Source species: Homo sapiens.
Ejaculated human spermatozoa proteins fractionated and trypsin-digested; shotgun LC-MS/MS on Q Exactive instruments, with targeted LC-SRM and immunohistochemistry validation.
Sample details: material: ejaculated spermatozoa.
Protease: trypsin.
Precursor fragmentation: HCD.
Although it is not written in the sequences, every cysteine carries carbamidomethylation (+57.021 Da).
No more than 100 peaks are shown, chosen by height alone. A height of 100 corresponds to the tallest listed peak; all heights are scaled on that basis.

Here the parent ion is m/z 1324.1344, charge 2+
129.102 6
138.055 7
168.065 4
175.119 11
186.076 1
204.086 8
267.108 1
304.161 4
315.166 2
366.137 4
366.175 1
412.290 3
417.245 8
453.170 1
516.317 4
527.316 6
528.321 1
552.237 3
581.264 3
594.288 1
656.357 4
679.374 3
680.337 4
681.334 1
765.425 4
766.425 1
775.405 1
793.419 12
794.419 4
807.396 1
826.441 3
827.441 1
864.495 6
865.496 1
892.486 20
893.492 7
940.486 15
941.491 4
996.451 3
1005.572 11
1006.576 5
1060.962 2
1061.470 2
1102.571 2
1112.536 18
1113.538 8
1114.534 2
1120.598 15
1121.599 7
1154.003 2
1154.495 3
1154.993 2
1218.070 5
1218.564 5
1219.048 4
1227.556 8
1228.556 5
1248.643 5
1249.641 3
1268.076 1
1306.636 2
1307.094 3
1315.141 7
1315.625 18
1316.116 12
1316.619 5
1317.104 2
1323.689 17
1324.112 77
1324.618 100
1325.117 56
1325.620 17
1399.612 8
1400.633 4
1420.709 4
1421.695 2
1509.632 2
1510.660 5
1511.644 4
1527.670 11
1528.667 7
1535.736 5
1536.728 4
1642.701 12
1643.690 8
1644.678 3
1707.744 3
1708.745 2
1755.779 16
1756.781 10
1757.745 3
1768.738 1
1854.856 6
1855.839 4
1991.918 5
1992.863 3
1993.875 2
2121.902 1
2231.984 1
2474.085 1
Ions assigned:
| m/z | ion |
|---|---|
| 175.119 | y1 +R |
| 304.161 | y2 +E |
| 417.245 | y3 +I |
| 516.317 | y4 +V |
| 679.374 | y5 +Y |
| 826.441 | y6 +F |
| 940.486 | y7 +N |
| 1112.536 | y9 +GD |
| 1227.556 | y10 +D |
| 1399.612 | y12 +GD |
| 1527.670 | y13 +Q |
| 1642.701 | y14 +D |
| 1755.779 | y15 +I |
| 1854.856 | y16 +V |
| 1991.918 | y17 +H |
| 996.451 | y17 2+ |
| 1060.962 | y18 2+ +E |
| 1154.003 | y20 2+ +AD |
| 1218.070 | y21 2+ +K |
| 412.290 | b4 |
| 527.316 | b5 +D |
| 656.357 | b6 +E |
| 793.419 | b7 +H |
| 892.486 | b8 +V |
| 1005.572 | b9 +I |
| 1120.598 | b10 +D |
| 1248.643 | b11 +Q |
| 1420.709 | b13 +GD |
| 1535.736 | b14 +D |
| 1509.632 | y13-H2O |
| 1510.660 | y13-NH3 |
| 775.405 | b7-H2O |
| 1102.571 | b10-H2O |
| 765.425 | a7 |
| 864.495 | a8 |
| 1315.141 | p-H2O 2+ |
| 1315.625 | p-NH3 2+ |
| 267.108 | internal EH |
| 315.166 | internal KAD |
| 366.175 | internal EHV |
| 453.170 | internal ADEH |
| 528.321 | b5 iso1 |
| 766.425 | a7 iso1 |
| 794.419 | b7 iso1 |
| 827.441 | y6 iso1 |
| 865.496 | a8 iso1 |
| 893.492 | b8 iso1 |
| 941.491 | y7 iso1 |
| 1006.576 | b9 iso1 |
| 1061.470 | y18 2+ iso1 |
| 1113.538 | y9 iso1 |
| 1114.534 | y9 iso2 |
| 1121.599 | b10 iso1 |
| 1154.495 | y20 2+ iso1 |
| 1154.993 | y20 2+ iso2 |
| 1218.564 | y21 2+ iso1 |
| 1228.556 | y10 iso1 |
| 1249.641 | b11 iso1 |
| 1316.116 | p-NH3 2+ iso1 |
| 1316.619 | p-NH3 2+ iso2 |
| 1528.667 | y13 iso1 |
| 1536.728 | b14 iso1 |
| 1756.781 | y15 iso1 |
Candidate peptides:
- IVKADEHVIDQGDDGDNFYVIER - 99%
Modified residues: none
Calculated monoisotopic mass: 2646.2562 Da
Protein: cAMP-dependent protein kinase type II-alpha regulatory subunit (PRKAR2A, P13861)
Species: Homo sapiens
Observed mass: 2646.254 Da
Order taken from the database: I1-V2, G12-D13, G15-D16